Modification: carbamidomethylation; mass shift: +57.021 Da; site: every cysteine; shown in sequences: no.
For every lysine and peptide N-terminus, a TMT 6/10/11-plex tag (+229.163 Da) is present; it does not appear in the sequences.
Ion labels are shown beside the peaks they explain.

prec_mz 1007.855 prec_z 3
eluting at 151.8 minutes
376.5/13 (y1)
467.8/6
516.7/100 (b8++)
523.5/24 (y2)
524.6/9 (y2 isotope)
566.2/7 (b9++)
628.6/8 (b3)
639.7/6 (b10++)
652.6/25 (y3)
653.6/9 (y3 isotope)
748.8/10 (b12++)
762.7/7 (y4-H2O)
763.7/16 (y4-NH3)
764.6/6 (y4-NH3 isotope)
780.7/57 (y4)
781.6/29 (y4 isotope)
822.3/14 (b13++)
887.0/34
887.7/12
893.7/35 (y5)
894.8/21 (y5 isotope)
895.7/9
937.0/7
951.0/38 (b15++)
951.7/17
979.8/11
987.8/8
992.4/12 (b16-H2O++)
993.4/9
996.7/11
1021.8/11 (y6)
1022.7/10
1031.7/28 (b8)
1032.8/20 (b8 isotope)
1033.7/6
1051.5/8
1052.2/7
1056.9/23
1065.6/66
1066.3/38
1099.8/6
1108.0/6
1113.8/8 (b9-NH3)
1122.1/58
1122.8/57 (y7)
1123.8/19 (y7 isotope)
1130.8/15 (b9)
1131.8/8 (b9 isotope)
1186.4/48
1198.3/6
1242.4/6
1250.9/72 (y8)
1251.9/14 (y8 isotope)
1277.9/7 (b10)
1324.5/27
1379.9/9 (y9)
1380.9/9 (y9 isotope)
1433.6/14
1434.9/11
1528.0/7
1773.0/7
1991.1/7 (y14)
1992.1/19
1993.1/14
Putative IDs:
* RIEGGSSN[+0.9840]VFSMFEQTQIQEFK - 95%
Modifications: deamidation on N8
Monoisotopic mass: 3020.5319 Da
Cleavages seen: 14 of 21
Neutral mass: 3020.543 Da
Order taken from the database: R1-E3, G4-N8, S11-M12

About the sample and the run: The analysed material came from Mus musculus. Sample details: strain: Diversity Outbred; material: heart; mixed in run: 10 mice of ages 6, 12 and 18 months, both sexes. Protein cleavage by trypsin. Tandem mass spectra were obtained on Orbitrap Fusion by means of CID fragmentation. Fragment tolerance: 0.5 m/z.